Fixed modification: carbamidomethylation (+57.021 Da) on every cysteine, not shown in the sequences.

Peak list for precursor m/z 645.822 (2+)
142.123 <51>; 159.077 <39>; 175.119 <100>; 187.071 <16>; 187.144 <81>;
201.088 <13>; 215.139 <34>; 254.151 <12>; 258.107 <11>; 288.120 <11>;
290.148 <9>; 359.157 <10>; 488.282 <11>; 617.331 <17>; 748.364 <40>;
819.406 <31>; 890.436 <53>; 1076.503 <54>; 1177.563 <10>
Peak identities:
- 175.12: y1 +R
- 290.15: y2 +D
- 488.28: y4 +VV
- 617.33: y5 +E
- 748.36: y6 +M
- 819.41: y7 +A
- 890.44: y8 +A
- 1076.50: y10 +GE
- 1177.56: y11 +T
- 215.14: b2 +IT
- 254.15: b3-H2O
- 187.14: a2
- 159.08: int(TG)
- 187.07: int(GE)
- 201.09: int(EA)
- 258.11: int(GEA)
- 288.12: int(TGE)
- 359.16: int(TGEA)
Assignment: ITGEAAMEVVDR [high, 99%]
Molecular formula: C53H91N15O20S | Calculated mass: 1289.6286 Da | Backbone bonds with an ion: 9 of 11 | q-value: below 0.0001

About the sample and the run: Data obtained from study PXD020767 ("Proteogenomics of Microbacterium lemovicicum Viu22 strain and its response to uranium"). Species: Microbacterium sp. LEw-1055. Sample details: strain: Viu22. Protease used: trypsin. For these measurements the instrument was Q Exactive HF.